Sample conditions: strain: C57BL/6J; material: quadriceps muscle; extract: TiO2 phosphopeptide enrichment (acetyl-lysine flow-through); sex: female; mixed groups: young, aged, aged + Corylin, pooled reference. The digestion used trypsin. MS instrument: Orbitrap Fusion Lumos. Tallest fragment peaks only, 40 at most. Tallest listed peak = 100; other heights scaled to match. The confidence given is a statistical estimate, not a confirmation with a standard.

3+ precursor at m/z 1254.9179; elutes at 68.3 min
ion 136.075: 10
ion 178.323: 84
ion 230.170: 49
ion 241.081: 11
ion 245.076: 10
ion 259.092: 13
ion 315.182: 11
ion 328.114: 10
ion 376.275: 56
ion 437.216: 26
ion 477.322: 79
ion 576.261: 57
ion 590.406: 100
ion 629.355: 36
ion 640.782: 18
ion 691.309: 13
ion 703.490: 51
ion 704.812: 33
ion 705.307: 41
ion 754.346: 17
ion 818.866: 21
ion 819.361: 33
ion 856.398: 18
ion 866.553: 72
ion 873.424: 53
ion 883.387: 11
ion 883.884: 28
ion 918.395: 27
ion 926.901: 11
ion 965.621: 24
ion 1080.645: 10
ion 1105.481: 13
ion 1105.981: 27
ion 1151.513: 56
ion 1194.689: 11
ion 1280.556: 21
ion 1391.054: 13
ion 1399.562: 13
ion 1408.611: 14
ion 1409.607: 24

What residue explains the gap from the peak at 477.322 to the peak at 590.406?
Peak-to-peak difference 113.084; matches leucine or isoleucine (L/I), residue mass 113.084.

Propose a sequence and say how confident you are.
- (+229.16)-RQDEDYDEQVEESLQ(+0.98)DEDDNDVYILTK(+229.16) [fairly high]

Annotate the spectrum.
* 136.08 = immonium Y
* 230.17 = whole tag
* 241.08 = internal-EE-H2O
* 245.08 = internal-DE
* 259.09 = internal-EE
* 315.18 = b3(2+)
* 376.28 = y1
* 437.22 = b5(2+)
* 477.32 = y2
* 576.26 = b7(2+)
* 590.41 = y3
* 629.36 = b3
* 640.78 = b8(2+)
* 703.49 = y4
* 704.81 = b9(2+)
* 754.35 = b10(2+)
* 818.87 = b11(2+)
* 819.36 = b11(2+) iso1
* 856.40 = b5-NH3
* 866.55 = y5
* 873.42 = b5
* 883.39 = b12(2+)
* 918.40 = b13-NH3(2+)
* 926.90 = b13(2+)
* 965.62 = y6
* 1080.65 = y7
* 1105.48 = b16(2+)
* 1105.98 = b16(2+) iso1
* 1151.51 = b7
* 1194.69 = y8
* 1280.56 = b8
* 1391.05 = b21-NH3(2+)
* 1399.56 = b21(2+)
* 1408.61 = b9
* 1409.61 = b9 iso1